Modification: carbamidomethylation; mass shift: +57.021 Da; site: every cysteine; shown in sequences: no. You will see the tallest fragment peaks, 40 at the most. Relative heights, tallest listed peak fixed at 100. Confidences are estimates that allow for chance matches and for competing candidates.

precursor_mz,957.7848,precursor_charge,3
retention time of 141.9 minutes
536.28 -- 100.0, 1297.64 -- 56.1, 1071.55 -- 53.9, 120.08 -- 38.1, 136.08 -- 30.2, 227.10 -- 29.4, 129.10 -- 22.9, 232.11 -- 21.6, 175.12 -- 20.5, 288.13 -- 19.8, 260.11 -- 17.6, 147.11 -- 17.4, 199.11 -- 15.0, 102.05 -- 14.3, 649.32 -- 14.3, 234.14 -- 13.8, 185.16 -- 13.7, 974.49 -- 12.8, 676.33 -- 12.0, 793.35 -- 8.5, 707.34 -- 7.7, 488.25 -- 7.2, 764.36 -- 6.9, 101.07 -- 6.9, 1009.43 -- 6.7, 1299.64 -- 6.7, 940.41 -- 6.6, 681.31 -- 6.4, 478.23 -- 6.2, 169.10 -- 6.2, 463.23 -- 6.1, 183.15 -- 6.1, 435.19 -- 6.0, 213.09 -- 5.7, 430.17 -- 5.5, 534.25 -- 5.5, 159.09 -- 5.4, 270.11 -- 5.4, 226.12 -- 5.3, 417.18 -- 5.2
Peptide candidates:
* CVTSYTVESIFGTEPEPPLGPSSAMSK - 90%
Formula: C125H195N29O44S2
Mass error: -1.0 ppm
Share of listed intensity explained: 77%
Bond coverage: 9 of 26
From protein: PHD and RING finger domain-containing protein 1 (PHRF1, Q9P1Y6)
Residues: 878-904
Residues whose order the peaks leave open: C1-V2, T3-E8, S9-E14, P15-E16, P18-L19, P21-M25
Fragment assignments: 102.05 (imm E), 120.08 (imm F), 129.10 (y_1-H2O), 136.08 (imm Y), 147.11 (y_1), 199.11 (internal EP-CO), 227.10 (internal EP), 232.11 (a_2), 234.14 (y_2), 260.11 (b_2), 430.17 (b_4-H2O), 435.19 (internal FGTE), 536.28 (y_11(2+)), 649.32 (y_13(2+)), 707.34 (y_7), 764.36 (y_8), 793.35 (b_7-H2O), 940.41 (b_8), 974.49 (y_10), 1009.43 (b_9-H2O), 1071.55 (y_11), 1297.64 (y_13)

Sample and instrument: The sample analysed here came from Homo sapiens. The sample: method: strong cation exchange fractionation; extract: strong cation exchange peptide fraction; fraction: SCX fraction 4. Digestion: trypsin. The peptide ions were fragmented by HCD.